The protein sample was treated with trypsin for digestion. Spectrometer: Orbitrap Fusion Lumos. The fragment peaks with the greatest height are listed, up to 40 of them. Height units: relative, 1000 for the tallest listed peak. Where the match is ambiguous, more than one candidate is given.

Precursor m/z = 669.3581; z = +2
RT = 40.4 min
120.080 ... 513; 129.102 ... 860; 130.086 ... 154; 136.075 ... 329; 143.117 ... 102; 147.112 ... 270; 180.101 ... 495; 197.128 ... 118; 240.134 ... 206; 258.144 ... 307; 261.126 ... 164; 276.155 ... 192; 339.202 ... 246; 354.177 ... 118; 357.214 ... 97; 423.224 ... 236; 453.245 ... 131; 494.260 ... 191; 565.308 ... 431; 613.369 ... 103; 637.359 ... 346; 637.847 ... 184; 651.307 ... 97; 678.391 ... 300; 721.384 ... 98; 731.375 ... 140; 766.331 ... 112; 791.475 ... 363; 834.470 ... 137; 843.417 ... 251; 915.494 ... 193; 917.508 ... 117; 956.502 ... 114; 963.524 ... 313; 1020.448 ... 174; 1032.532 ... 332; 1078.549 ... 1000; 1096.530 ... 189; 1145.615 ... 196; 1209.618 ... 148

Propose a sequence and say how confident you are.
KLDM(+15.99)LNLAFEK [0.99]

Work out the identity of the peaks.
129.102 y1-H2O+, 120.080 F immonium, 637.359 parent-CH4SO++, 1032.532 y9-CH4SO+, 258.144 y2-H2O+, 147.112 y1+, 339.202 b3-H2O+, 423.224 y3+, 1145.615 y10-CH4SO+, 915.494 b8+, 276.155 y2+, 494.260 y4+, 1096.530 y9+, 130.086 y1-NH3+, 1209.618 y10+, 731.375 b6+, 834.470 y7+, 917.508 y8-CH4SO+, 721.384 y6+, 357.214 b3+
Likely also present: LM(+15.99)DGDLIYNLR, 2+, precursor 669.84. Ions: 261.126 b2+, 565.308 y4+, 678.391 y5+, 791.475 y6+, 963.524 y8+, 1078.549 y9+